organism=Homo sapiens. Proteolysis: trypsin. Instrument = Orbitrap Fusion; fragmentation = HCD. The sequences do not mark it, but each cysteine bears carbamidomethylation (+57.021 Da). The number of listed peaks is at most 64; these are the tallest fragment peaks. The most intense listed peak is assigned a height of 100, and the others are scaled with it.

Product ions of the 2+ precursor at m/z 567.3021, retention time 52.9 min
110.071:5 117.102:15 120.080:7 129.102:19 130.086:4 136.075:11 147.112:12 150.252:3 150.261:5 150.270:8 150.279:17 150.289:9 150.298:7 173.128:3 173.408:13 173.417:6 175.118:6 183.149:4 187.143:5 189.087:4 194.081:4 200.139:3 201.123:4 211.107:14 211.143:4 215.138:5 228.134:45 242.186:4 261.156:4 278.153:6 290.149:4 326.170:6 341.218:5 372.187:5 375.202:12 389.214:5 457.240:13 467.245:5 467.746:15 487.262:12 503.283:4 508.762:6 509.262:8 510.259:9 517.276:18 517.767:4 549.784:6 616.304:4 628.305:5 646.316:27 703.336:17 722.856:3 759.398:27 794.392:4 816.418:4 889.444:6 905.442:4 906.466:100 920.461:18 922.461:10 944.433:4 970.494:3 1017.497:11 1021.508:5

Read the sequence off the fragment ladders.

The precursor sits at m/z 567.3021 with charge 2+, so the neutral mass is 1132.590 Da.

The y series is read from the C-terminus and starts from water plus a proton (19.018):
y1 147.112: +128.094 = K
y2 261.156: +114.044 = N
y3 389.214: +128.058 = Q
y4 517.276: +128.062 = Q
y5 646.316: +129.040 = E
y6 759.398: +113.082 = L/I
y7 906.466: +147.068 = F
Gap between the last y ion and the whole peptide (MH+): 227.13 = a gap (could be A + R, or L/I + N, or Q + V, in either order)

The b ions, taken from the N-terminus, build up from a proton (1.007):
b2 228.134: +227.127 = a gap (could be A + R, or L/I + N, or Q + V, in either order)
b3 375.202: +147.068 = F

The steps fix <227.127>FLEQQNK, where a mass stands for residues that they leave open. Read L as L or I.

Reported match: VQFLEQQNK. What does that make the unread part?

Gap 227.127 -> VQ (227.127)
Whole peptide: calculated 1132.588 Da, measured 1132.590.

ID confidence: 99%
Peaks accounted for: 120.080 is immonium F, 129.102 is y1-H2O, 130.086 is y1-NH3, 147.112 is y1, 200.139 is a2, 211.107 is b2-NH3, 228.134 is b2, 261.156 is y2, 372.187 is y3-NH3, 375.202 is b3, 389.214 is y3, 508.762 is y8-H2O²⁺, 517.276 is y4, 517.767 is y8²⁺, 628.305 is y5-H2O, 646.316 is y5, 759.398 is y6, 889.444 is y7-NH3, 906.466 is y7, 1017.497 is y8-NH3